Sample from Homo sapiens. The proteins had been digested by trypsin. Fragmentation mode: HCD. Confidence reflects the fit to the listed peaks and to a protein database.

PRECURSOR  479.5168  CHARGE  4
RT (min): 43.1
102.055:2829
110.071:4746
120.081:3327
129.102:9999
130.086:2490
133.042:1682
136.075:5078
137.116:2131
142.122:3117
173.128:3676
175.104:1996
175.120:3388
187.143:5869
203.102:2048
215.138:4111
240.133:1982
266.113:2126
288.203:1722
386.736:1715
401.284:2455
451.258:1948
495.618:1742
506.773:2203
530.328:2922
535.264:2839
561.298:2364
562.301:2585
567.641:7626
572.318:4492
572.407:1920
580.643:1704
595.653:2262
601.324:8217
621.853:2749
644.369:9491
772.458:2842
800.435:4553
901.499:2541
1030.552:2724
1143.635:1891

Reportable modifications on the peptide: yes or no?
Nope.

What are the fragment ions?
m/z 644.369: y5
m/z 601.324: y15(3+)
m/z 567.641: y14(3+)
m/z 187.143: a2
m/z 800.435: y13(2+)
m/z 572.318: y9(2+)
m/z 215.138: b2
m/z 175.120: y1
m/z 530.328: y4
m/z 772.458: y6
m/z 102.055: Imm-E
m/z 621.853: y10(2+)
m/z 1030.552: y8
m/z 901.499: y7
m/z 401.284: y3
m/z 506.773: y8-H2O(2+)
m/z 203.102: int(TT)
m/z 451.258: y7(2+)
m/z 1143.635: y9
m/z 495.618: y12(3+)
m/z 288.203: y2
m/z 386.736: y6(2+)

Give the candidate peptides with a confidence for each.
ITTDNKVIEEKNELIR
ID confidence: secure, 99%
Other contenders: none

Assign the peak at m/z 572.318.
At m/z 572.318: y9(2+), corresponding to the last 9 residues (IEEKNELIR), charge 2+.